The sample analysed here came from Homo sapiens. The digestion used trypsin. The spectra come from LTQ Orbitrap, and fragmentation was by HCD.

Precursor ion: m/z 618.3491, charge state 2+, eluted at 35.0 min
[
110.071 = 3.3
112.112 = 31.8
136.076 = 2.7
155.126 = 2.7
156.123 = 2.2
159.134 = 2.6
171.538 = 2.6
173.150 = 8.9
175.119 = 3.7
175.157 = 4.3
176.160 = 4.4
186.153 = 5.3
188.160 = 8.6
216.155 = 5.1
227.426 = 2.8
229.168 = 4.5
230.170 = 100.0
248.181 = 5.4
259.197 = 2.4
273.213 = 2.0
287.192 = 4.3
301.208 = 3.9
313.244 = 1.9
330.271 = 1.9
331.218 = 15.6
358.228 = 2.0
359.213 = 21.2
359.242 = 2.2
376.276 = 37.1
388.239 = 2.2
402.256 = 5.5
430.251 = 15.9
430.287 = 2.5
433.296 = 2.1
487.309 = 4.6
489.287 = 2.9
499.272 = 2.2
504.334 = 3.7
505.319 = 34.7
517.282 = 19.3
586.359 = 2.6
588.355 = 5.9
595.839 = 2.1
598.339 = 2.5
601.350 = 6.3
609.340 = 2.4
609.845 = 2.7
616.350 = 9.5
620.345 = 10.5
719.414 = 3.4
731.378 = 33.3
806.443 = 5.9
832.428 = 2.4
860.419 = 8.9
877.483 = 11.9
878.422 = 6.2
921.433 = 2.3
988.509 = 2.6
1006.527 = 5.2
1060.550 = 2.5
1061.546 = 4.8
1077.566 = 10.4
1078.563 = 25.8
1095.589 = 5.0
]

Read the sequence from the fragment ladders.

Precursor m/z 618.3491 at 2+ works out to 1234.684 Da neutral mass.

y ions, from the C-terminus, starting at water plus a proton (19.018):
y1 376.276: +357.258 = K(+229.16)
y2 505.319: +129.043 = E
y3 620.345: +115.026 = D
y4 719.414: +99.069 = V
y5 806.443: +87.029 = S
y6 877.483: +71.040 = A
Step from the last y ion to MH+: 358.21 = E with the terminal +229.16

b series (read from the N-terminus; start 1.007, a proton):
b1 359.213: +358.206 = E with the terminal +229.16
b2 430.251: +71.038 = A
b3 517.282: +87.031 = S
b4 616.350: +99.068 = V
b5 731.378: +115.028 = D
b6 860.419: +129.041 = E
The whole peptide (MH+ - H2O) lies 357.26 above the last b ion, matching K(+229.16)

So the match is [TMT6plex]-EASVDEK[TMT6plex], and its mass works out to 1234.681 Da.

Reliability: very strong, 99%
Assignments:
y1: 376.28
y2: 505.32
y3: 620.35
y4: 719.41
y5: 806.44
y6: 877.48
b1: 359.21
b2: 430.25
b3: 517.28
b4: 616.35
b5: 731.38
b6: 860.42
y2-18: 487.31
b3-18: 499.27
b4-18: 598.34
a1: 331.22
a2: 402.26
a3: 489.29
a4: 588.36
a6: 832.43
parent-18^2: 609.34
intact tag: 230.17
parent-18^2 isotope: 609.85